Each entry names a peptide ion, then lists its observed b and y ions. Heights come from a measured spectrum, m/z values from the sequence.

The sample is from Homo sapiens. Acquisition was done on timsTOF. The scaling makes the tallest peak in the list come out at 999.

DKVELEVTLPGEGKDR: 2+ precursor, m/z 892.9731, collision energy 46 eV
343.198 999 = b3; 472.240 378 = b4; 758.379 787 = y7; 871.463 370 = y8; 914.483 79 = b8
1071.579 315 = y10

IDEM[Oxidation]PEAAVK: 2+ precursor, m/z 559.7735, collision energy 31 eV
358.161 333 = b3; 388.255 340 = y4; 505.196 464 = b4; 517.298 457 = y5; 614.351 999 = y6
731.292 470 = b6; 761.386 450 = y7; 873.366 411 = b8; 890.429 59 = y8; 1005.456 646 = y9

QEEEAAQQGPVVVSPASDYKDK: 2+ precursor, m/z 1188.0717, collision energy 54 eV
387.151 691 = b3; 516.194 999 = b4; 553.298 521 = y4; 668.325 733 = y5; 755.357 712 = y6
786.326 670 = b7; 914.385 96 = b8; 923.447 457 = y8; 971.406 553 = b9; 1010.479 351 = y9
1109.547 276 = y10; 1167.528 563 = b11; 1404.737 319 = y13; 1461.758 149 = y14

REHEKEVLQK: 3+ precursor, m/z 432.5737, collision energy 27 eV
275.171 188 = y2; 276.630 250 = b4(2+); 286.151 100 = b2; 340.677 379 = b5(2+); 388.255 455 = y3
405.199 629 = b6(2+); 423.210 470 = b3; 437.256 504 = y7(2+); 454.733 999 = b7(2+); 487.324 171 = y4
505.785 216 = y8(2+); 511.275 293 = b8(2+); 552.253 288 = b4; 575.304 205 = b9(2+); 616.366 276 = y5
680.347 319 = b5; 744.461 270 = y6; 809.390 273 = b6; 873.504 174 = y7; 908.458 194 = b7
1021.543 219 = b8

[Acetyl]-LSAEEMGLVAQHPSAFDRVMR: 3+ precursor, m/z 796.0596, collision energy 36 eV
707.854 902 = y12(2+); 855.911 776 = b16(2+); 972.471 999 = b9; 972.483 601 = y17(2+); 1037.004 805 = y18(2+)
1043.508 892 = b10

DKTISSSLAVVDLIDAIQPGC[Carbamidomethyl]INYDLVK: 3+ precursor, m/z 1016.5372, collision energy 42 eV
501.777 244 = b10(2+); 589.797 999 = y10(2+); 665.367 685 = b13(2+); 721.909 318 = b14(2+); 745.887 461 = y13(2+)
751.398 271 = y6; 779.422 260 = b15(2+); 814.941 244 = b16(2+); 832.441 290 = b8; 864.483 174 = y7
871.483 430 = b17(2+); 903.478 43 = b9; 935.512 306 = b18(2+); 1002.547 271 = b10; 1178.587 225 = y10
1216.642 139 = b12; 1306.646 217 = y11; 1352.217 194 = y25(2+); 1402.741 201 = y26(2+)

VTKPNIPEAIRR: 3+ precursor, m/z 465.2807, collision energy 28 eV
371.222 999 = y6(2+); 427.764 572 = y7(2+); 515.341 496 = y4; 533.312 682 = y9(2+); 597.359 579 = y10(2+)
644.384 372 = y5; 647.883 917 = y11(2+); 653.398 158 = b6; 741.437 462 = y6

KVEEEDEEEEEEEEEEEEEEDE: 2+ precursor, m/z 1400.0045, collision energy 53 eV
357.213 999 = b3; 486.256 382 = b4; 615.298 550 = b5; 730.325 427 = b6; 779.258 561 = y6
908.300 618 = y7; 988.411 471 = b8; 1037.343 393 = y8; 1117.453 337 = b9; 1246.496 651 = b10
1295.428 258 = y10; 1504.581 393 = b12

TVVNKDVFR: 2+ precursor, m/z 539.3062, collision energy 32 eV
322.187 207 = y2; 421.256 250 = y3; 536.283 831 = y4; 657.357 94 = b6; 664.378 211 = y5
778.421 999 = y6; 877.489 944 = y7; 903.493 238 = b8

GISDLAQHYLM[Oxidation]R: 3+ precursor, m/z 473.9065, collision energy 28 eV
368.184 774 = y5(2+); 435.238 548 = y3; 581.787 999 = y9(2+); 598.302 591 = y4; 625.303 838 = y10(2+)
735.361 483 = y5; 863.419 559 = y6; 934.456 634 = y7; 1162.567 548 = y9